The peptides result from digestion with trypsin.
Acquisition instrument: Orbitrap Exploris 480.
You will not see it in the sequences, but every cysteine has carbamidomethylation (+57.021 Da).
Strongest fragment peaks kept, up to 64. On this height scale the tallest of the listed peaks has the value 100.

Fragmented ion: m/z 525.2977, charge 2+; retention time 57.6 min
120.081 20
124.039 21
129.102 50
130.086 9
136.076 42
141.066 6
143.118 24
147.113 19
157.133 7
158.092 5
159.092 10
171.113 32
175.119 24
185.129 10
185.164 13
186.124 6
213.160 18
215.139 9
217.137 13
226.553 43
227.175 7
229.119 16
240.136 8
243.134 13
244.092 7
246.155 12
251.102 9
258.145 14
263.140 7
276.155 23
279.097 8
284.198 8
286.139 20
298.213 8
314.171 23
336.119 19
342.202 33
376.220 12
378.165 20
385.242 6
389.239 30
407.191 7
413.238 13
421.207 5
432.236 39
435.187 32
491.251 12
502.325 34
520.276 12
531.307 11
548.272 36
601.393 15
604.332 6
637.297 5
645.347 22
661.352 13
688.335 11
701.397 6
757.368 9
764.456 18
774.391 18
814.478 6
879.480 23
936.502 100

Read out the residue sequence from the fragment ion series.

With m/z 525.2977 and charge 2+, the precursor has a neutral mass of 1048.581 Da.

y ladder from the C-terminus, baseline water + proton = 19.018:
y1 147.113: +128.095 = K
y2 276.155: +129.042 = E
y3 389.239: +113.084 = L/I
y4 502.325: +113.086 = L/I
y5 601.393: +99.068 = V
y6 764.456: +163.063 = Y
y7 879.480: +115.024 = D
y8 936.502: +57.022 = G
Last y ion to whole peptide (MH+): 113.09 = L/I

We read the b series from the N-terminus, starting from a proton (1.007):
b2 171.113: +170.106 = possibly A + V, or G + L/I
b3 286.139: +115.026 = D
b5 548.272: +262.133 = possibly V + Y
b6 661.352: +113.080 = L/I
How far from the last b ion to MH+ minus water? 370.23 = an unassigned stretch

matched_peptide = IGDYVLIEK; calculated_mass = 1048.580 Da. The steps do not tell L from I, so the letters chosen there are not shown by the ladders.

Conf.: confident, 99%
Annotated peaks: {"y1": 147.113, "y2": 276.155, "y3": 389.239, "y4": 502.325, "y5": 601.393, "y6": 764.456, "y7": 879.480, "y8": 936.502, "b2": 171.113, "b3": 286.139, "b5": 548.272, "b6": 661.352, "y1-H2O": 129.102, "y1-NH3": 130.086, "a2": 143.118, "a3": 258.145, "a5": 520.276, "GDY internal": 336.119, "YVL internal": 376.220, "DYV internal": 378.165, "GDYV internal": 435.187, "DYVL internal": 491.251, "imm. Y": 136.076}
Another precursor seems to contribute: MLKEEGIENVWAR (3+), giving y1 175.119, y2 246.155, y3 432.236, y4 531.307, y5 645.347, b6 688.335, y6 774.391